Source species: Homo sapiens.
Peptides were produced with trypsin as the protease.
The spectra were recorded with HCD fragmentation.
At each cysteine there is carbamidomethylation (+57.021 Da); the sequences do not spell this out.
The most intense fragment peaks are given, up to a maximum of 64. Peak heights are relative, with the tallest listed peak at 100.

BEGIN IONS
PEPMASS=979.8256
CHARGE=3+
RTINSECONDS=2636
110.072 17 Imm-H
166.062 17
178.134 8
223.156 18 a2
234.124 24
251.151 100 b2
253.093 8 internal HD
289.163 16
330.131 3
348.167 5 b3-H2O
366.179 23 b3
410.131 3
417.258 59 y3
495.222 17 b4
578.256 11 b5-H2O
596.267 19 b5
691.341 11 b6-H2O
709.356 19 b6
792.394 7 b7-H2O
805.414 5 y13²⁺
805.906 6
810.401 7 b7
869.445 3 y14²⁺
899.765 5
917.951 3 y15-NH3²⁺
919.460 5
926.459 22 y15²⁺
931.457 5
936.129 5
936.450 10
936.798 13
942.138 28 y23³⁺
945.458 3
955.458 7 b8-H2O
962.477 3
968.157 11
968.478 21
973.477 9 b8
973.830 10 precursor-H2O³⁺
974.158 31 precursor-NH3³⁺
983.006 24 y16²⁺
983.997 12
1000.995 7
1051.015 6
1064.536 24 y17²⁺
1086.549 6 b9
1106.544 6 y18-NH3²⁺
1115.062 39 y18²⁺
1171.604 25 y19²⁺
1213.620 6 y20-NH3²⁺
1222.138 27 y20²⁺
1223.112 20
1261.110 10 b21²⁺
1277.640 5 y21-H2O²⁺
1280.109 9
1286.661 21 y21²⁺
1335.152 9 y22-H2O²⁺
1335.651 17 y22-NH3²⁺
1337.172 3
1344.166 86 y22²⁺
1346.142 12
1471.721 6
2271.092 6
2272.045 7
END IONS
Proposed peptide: LHDETLTYLNQGQSYEIRMLDNRK - 0.90
PTMs: none; Monoisotopic mass: 2936.4451 Da; Share of listed intensity explained: 75%; Backbone bonds with an ion: 12 of 23; Measured neutral mass: 2936.455 Da; Order taken from the database: G12-D21, N22-K24